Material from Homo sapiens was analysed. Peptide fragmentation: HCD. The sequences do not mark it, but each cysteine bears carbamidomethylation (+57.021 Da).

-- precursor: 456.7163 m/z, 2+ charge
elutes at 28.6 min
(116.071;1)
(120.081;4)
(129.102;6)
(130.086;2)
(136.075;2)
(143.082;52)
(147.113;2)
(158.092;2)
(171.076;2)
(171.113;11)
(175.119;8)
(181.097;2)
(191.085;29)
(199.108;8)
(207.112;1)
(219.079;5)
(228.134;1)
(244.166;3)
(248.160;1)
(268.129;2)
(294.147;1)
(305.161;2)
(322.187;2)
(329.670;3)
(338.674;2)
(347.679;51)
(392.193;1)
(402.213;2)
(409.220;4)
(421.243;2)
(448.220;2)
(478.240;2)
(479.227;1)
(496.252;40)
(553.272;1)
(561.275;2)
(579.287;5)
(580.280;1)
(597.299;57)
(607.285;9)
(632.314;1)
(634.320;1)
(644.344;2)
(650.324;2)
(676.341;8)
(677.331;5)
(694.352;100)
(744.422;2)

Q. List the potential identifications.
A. SMPTSSFR - 0.99

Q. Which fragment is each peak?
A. 120.08 immonium F; 158.09 y1-NH3; 171.11 int. PT-CO; 175.12 y1; 181.10 int. PT-H2O; 191.09 a2; 199.11 int. PT; 219.08 b2; 305.16 y2-NH3; 322.19 y2; 338.67 y6-H2O 2+; 347.68 y6 2+; 392.19 y3-NH3; 409.22 y3; 478.24 y4-H2O; 479.23 y4-NH3; 496.25 y4; 579.29 y5-H2O; 597.30 y5; 676.34 y6-H2O; 677.33 y6-NH3; 694.35 y6

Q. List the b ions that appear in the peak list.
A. b2.